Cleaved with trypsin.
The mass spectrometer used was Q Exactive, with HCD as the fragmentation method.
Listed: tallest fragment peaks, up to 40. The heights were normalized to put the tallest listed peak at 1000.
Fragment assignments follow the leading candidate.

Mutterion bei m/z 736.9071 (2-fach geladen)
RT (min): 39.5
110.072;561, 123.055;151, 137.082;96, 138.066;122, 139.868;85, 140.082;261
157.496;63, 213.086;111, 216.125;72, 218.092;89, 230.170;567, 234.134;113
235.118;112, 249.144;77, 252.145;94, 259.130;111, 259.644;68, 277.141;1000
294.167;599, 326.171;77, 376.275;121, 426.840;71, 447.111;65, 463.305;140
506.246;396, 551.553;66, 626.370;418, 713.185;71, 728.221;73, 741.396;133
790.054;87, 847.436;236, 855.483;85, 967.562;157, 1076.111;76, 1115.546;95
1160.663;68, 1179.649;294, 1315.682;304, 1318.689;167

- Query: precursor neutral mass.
  By the relation M = (m/z − 1.00728) × 2, M is 1471.800 Da.

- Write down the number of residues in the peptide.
  Length: 10 residues.

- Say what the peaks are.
  110.072 imm. H; 213.086 internal PD; 230.170 tag ion; 277.141 b2-NH3; 294.167 b2; 326.171 internal PDL; 376.275 y1; 463.305 y2; 506.246 b4; 626.370 y3; 741.396 y4; 847.436 b7; 967.562 y6; 1179.649 y8

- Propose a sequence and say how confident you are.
    HRPDLIDYSK(tmt): 0.99

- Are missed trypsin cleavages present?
  Missed cleavages: none.

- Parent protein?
  F-actin cross-linking protein (ACTN2, G1TEM1), residues 193 to 202.

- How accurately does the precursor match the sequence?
  The calculated m/z is 736.9066, so the error is +0.7 ppm.